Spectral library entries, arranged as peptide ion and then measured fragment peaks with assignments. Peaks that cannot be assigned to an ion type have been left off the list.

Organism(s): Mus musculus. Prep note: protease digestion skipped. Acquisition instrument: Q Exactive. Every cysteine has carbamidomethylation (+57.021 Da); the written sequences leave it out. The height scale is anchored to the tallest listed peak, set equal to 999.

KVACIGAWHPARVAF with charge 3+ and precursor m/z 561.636
110.071 387 Imm-H
120.081 109 Imm-F
133.043 37 Imm-C(cam)
159.091 134 Imm-W
166.086 38 y1
232.075 81 internal AC
331.143 64 internal VAC
402.179 34 internal ACIG
495.304 31 internal PARVA
563.330 48 y5
660.381 999 y6
700.380 61 b7
797.445 260 y7
886.457 92 b8
983.519 85 y8
995.524 119 a9
1023.516 57 b9
1111.577 242 y10
1224.666 109 y11
1384.691 89 y12
1455.726 277 y13
1554.795 101 y14
1682.891 278 parent
Certainty: 99%

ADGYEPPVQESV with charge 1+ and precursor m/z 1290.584
294.180 39 internal PPV
325.186 18 internal PVQ
422.238 59 internal PPVQ
551.281 70 internal PPVQE
633.250 14 b6
638.313 28 internal PPVQES
658.339 26 y6
737.378 32 y7-H2O
738.364 30 y7-NH3
755.391 999 y7
829.368 94 b8
884.432 18 y8
939.418 13 b9-H2O
957.428 83 b9
1068.461 11 b10-H2O
1086.473 60 b10
1173.509 24 b11
1272.582 20 parent-H2O
Certainty: 99%

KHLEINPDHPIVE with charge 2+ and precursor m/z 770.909
110.072 392 Imm-H
183.149 203 internal PI-CO
211.143 241 internal PI
235.118 111 internal HP
247.128 116 y2
251.150 144 internal HL
266.161 138 b2
310.212 110 internal PIV
342.201 129 y3-H2O
356.218 181 internal LEI
457.265 263 y4
735.416 102 b6
806.403 134 y7
947.496 158 b8
1066.541 126 b9-H2O
1084.549 645 b9
1162.576 128 y10
1181.603 199 b10
1266.687 313 a11
1275.653 210 y11
1294.685 347 b11
1393.755 294 b12
1540.808 999 parent
Certainty: 99%

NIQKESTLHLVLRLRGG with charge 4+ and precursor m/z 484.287
110.071 275 Imm-H
200.138 560 a2
228.133 94 b2
770.499 86 y7
883.576 364 y8
1003.611 92 y9-NH3
1020.636 999 y9
1133.726 311 y10
1234.768 205 y11
1321.797 633 y12
1432.822 305 y13-H2O
1450.839 832 y13
1561.908 136 y14-NH3
1578.931 402 y14
1688.971 911 y15-H2O
1820.073 105 y16
1934.111 379 parent
Certainty: 99%

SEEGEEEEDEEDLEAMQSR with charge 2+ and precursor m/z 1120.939
102.055 110 Imm-E
175.118 126 y1
189.086 175 a2
199.071 104 b2-H2O
217.081 363 b2
241.081 185 internal EE-H2O
259.091 210 internal EE
262.150 280 y2
298.103 156 internal EEG-H2O
316.113 184 internal EEG
328.113 86 b3-H2O
346.123 125 b3
390.208 433 y3
445.153 107 internal EEGE
514.176 113 b5-H2O
521.247 522 y4
532.181 91 b5
592.285 999 y5
643.213 95 b6-H2O
721.327 628 y6
834.410 394 y7
949.437 486 y8
1078.479 427 y9
1207.524 317 y10
1322.551 580 y11
1451.585 514 y12
1580.627 234 y13
1709.679 174 y14
Certainty: 99%